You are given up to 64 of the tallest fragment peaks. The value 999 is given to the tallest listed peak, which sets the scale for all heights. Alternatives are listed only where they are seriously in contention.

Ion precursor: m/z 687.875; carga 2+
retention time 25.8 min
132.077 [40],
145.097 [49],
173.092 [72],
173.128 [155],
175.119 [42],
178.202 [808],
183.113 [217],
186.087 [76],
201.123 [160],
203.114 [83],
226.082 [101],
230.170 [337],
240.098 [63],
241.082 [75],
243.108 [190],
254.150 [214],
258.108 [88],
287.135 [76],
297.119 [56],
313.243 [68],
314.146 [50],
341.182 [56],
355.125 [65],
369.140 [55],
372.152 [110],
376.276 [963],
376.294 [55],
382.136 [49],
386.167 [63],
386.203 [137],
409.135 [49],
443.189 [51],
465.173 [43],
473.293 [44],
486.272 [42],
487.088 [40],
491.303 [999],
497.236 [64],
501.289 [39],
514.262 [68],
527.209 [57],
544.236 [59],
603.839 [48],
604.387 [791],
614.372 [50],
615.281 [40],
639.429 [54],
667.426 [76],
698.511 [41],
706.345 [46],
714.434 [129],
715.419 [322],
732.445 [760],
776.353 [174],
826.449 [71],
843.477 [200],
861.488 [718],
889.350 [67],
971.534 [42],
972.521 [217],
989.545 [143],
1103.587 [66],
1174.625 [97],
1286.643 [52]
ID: VTANQEQIDK(tmt) - almost certain
Mods: a TMT 6/10/11-plex tag on K10
Calculated monoisotopic mass: 1373.7353 Da
Share of listed intensity explained: 75%
From protein: X-ray repair cross-complementing protein 6 (Xrcc6, P23475)
Annotated peaks:
132.077 [40] [?],
145.097 [49] [int(TA-CO)],
173.092 [72] [int(TA)],
173.128 [155] [a2],
175.119 [42] [?],
178.202 [808] [?],
183.113 [217] [b2-H2O],
186.087 [76] [int(AN)],
201.123 [160] [b2],
203.114 [83] [?],
226.082 [101] [?],
230.170 [337] [tag ion],
240.098 [63] [int(QE-H2O)],
241.082 [75] [?],
243.108 [190] [int(NQ)],
254.150 [214] [b3-H2O],
258.108 [88] [int(QE)],
287.135 [76] [int(TAN)],
297.119 [56] [?],
313.243 [68] [?],
314.146 [50] [int(ANQ)],
341.182 [56] [?],
355.125 [65] [?],
369.140 [55] [?],
372.152 [110] [int(NQE)],
376.276 [963] [y1],
376.294 [55] [?],
382.136 [49] [?],
386.167 [63] [int(QEQ)],
386.203 [137] [b4],
409.135 [49] [?],
443.189 [51] [int(ANQE)],
465.173 [43] [?],
473.293 [44] [y2-H2O],
486.272 [42] [y6-H2O++],
487.088 [40] [?],
491.303 [999] [y2],
497.236 [64] [b5-NH3],
501.289 [39] [?],
514.262 [68] [b5],
527.209 [57] [?],
544.236 [59] [?],
603.839 [48] [?],
604.387 [791] [y3],
614.372 [50] [?],
615.281 [40] [?],
639.429 [54] [?],
667.426 [76] [?],
698.511 [41] [?],
706.345 [46] [?],
714.434 [129] [y4-H2O],
715.419 [322] [y4-NH3],
732.445 [760] [y4],
776.353 [174] [?],
826.449 [71] [?],
843.477 [200] [y5-H2O],
861.488 [718] [y5],
889.350 [67] [?],
971.534 [42] [y6-H2O],
972.521 [217] [y6-NH3],
989.545 [143] [y6],
1103.587 [66] [y7],
1174.625 [97] [y8],
1286.643 [52] [?]

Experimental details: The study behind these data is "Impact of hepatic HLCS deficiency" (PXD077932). Organism(s): Mus musculus. Sample details: run type: fraction series; material: liver; genotype: Hlcs floxed; time: 24 h fasted; tmt mix: eGFP-injected control and iCre-injected Hlcs liver knockout; fraction: 13. Digestion of the proteins employed trypsin. These are HCD spectra acquired on Orbitrap Fusion Lumos.